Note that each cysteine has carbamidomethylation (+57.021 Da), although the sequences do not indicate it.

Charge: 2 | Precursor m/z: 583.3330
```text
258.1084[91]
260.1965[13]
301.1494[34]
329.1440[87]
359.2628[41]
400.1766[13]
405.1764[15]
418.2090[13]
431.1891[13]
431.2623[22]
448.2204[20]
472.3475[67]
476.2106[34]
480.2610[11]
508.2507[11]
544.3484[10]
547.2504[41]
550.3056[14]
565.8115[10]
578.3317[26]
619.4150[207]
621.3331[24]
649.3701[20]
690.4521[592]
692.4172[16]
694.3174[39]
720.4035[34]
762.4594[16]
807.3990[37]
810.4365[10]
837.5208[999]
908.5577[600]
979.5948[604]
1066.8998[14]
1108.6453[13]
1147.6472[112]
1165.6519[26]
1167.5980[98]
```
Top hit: GEAAFAFIVLK
Est. probability: 99%
PTMs: none; Molecular formula: C57H88N12O14; Precursor error: -2.4 ppm; Intensity explained: 88%; Bonds covered: 9 of 10; From protein: Acetyl-coenzyme A synthetase 2-like, mitochondrial (Acss1, Q99NB1); Neutral mass: 1164.651 Da; Order not shown by the fragments: L10-K11
Peak assignments: 258.11 = b_3, 260.20 = y_2, 301.15 = a_4, 329.14 = b_4, 359.26 = y_3, 431.26 = internal-AFIV, 448.22 = a_5, 472.35 = y_4, 476.21 = b_5, 547.25 = b_6, 619.42 = y_5, 690.45 = y_6, 694.32 = b_7, 807.40 = b_8, 837.52 = y_7, 908.56 = y_8, 979.59 = y_9, 1108.65 = y_10, 1165.65 = p

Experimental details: Species: Mus musculus. Sample conditions: material: kidney. Digest: trypsin. Recorded on timsTOF Pro. Fragment m/z values are singly charged equivalents where a charge could be assigned, and as recorded otherwise.